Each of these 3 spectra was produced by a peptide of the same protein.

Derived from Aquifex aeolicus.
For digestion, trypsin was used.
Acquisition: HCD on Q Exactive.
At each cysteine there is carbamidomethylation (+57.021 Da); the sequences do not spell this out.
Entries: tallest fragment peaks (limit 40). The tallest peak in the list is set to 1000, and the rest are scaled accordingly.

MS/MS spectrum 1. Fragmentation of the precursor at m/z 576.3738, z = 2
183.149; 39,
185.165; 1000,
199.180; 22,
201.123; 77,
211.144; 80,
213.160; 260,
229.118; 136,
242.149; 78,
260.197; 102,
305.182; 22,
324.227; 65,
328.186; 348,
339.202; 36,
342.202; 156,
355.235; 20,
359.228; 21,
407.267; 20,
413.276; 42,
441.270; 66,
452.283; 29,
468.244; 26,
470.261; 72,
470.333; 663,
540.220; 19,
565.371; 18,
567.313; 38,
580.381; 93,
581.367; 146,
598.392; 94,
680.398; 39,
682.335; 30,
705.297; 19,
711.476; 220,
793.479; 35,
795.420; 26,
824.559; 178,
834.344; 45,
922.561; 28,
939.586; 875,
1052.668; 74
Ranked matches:
- VIDLLQPIIK [firm, 99%]
Fragment annotation:
183.149; 39 [internal PI-CO],
185.165; 1000 [a2],
199.180; 22 [?],
201.123; 77 [internal ID-CO],
211.144; 80 [internal PI],
213.160; 260 [b2],
229.118; 136 [internal ID],
242.149; 78 [internal LQ],
260.197; 102 [y2],
305.182; 22 [?],
324.227; 65 [internal PII],
328.186; 348 [b3],
339.202; 36 [internal LQP],
342.202; 156 [internal IDL],
355.235; 20 [internal LLQ],
359.228; 21 [?],
407.267; 20 [?],
413.276; 42 [a4],
441.270; 66 [b4],
452.283; 29 [internal LLQP],
468.244; 26 [?],
470.261; 72 [internal DLLQ],
470.333; 663 [y4],
540.220; 19 [?],
565.371; 18 [?],
567.313; 38 [?],
580.381; 93 [?],
581.367; 146 [y5-NH3],
598.392; 94 [y5],
680.398; 39 [?],
682.335; 30 [?],
705.297; 19 [?],
711.476; 220 [y6],
793.479; 35 [?],
795.420; 26 [?],
824.559; 178 [y7],
834.344; 45 [?],
922.561; 28 [y8-NH3],
939.586; 875 [y8],
1052.668; 74 [y9]

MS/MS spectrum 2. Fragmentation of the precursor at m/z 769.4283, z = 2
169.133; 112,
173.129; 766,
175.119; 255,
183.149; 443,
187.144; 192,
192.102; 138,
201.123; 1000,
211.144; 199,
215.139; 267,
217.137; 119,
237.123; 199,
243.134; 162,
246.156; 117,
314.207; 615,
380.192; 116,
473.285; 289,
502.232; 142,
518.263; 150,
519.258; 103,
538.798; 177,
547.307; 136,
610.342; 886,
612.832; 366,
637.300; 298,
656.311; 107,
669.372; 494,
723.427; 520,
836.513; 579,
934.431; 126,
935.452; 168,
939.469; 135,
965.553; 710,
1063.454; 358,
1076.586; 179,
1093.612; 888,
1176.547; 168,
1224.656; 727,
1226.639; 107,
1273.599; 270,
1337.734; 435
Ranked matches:
- TVLMQELIHNIAR [firm, 99%]
Fragment annotation:
169.133; 112 [?],
173.129; 766 [a2],
175.119; 255 [y1],
183.149; 443 [?],
187.144; 192 [?],
192.102; 138 [?],
201.123; 1000 [b2],
211.144; 199 [?],
215.139; 267 [internal EL-CO],
217.137; 119 [?],
237.123; 199 [?],
243.134; 162 [internal EL],
246.156; 117 [y2],
314.207; 615 [b3],
380.192; 116 [?],
473.285; 289 [y4],
502.232; 142 [internal LMQE],
518.263; 150 [?],
519.258; 103 [?],
538.798; 177 [y9-NH3^2+],
547.307; 136 [y9^2+],
610.342; 886 [y5],
612.832; 366 [y10^2+],
637.300; 298 [?],
656.311; 107 [?],
669.372; 494 [y11^2+],
723.427; 520 [y6],
836.513; 579 [y7],
934.431; 126 [?],
935.452; 168 [?],
939.469; 135 [?],
965.553; 710 [y8],
1063.454; 358 [?],
1076.586; 179 [y9-NH3],
1093.612; 888 [y9],
1176.547; 168 [?],
1224.656; 727 [y10],
1226.639; 107 [?],
1273.599; 270 [?],
1337.734; 435 [y11]

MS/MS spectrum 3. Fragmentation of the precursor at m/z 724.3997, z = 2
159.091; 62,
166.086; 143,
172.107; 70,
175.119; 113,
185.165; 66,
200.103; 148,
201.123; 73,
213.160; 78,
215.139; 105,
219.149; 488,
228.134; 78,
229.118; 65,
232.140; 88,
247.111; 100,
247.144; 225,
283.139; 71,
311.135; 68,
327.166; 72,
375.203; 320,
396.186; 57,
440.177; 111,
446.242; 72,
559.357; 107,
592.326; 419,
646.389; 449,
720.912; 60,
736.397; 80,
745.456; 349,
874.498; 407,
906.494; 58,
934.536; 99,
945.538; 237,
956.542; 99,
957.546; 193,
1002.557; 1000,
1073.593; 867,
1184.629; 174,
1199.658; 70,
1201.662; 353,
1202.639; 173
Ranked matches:
- FVQAGAEVSTLLGR [firm, 99%]
Fragment annotation:
159.091; 62 [?],
166.086; 143 [?],
172.107; 70 [internal QA-CO],
175.119; 113 [y1],
185.165; 66 [?],
200.103; 148 [internal QA],
201.123; 73 [internal EV-CO],
213.160; 78 [?],
215.139; 105 [internal TL],
219.149; 488 [a2],
228.134; 78 [internal VQ],
229.118; 65 [internal EV],
232.140; 88 [y2],
247.111; 100 [?],
247.144; 225 [b2],
283.139; 71 [?],
311.135; 68 [?],
327.166; 72 [?],
375.203; 320 [b3],
396.186; 57 [?],
440.177; 111 [?],
446.242; 72 [b4],
559.357; 107 [y5],
592.326; 419 [y12-H2O^2+],
646.389; 449 [y6],
720.912; 60 [?],
736.397; 80 [?],
745.456; 349 [y7],
874.498; 407 [y8],
906.494; 58 [?],
934.536; 99 [?],
945.538; 237 [y9],
956.542; 99 [?],
957.546; 193 [?],
1002.557; 1000 [y10],
1073.593; 867 [y11],
1184.629; 174 [y12-NH3],
1199.658; 70 [?],
1201.662; 353 [y12],
1202.639; 173 [?]

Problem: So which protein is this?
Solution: ATP synthase subunit beta (atpD, O67828).

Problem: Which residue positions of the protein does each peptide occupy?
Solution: VIDLLQPIIK (146-155), TVLMQELIHNIAR (170-182), FVQAGAEVSTLLGR (262-275).

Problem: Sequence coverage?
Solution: 8% coverage, from 37 of 478 residues.